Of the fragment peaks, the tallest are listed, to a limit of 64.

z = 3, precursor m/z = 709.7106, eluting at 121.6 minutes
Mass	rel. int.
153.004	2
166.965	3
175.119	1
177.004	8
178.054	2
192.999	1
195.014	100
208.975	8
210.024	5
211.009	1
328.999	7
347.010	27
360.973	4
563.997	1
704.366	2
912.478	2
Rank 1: FRPFDRVEKDGVYVLMR 60%
Matched peaks:
* 175.119 = y1
* 912.478 = y15^2

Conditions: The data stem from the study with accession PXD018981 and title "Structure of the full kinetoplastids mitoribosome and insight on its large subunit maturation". Species listed for the study: Leishmania tarentolae and Trypanosoma cruzi cruzi. The peptides result from digestion with trypsin. What were the spectra measured on? Q Exactive.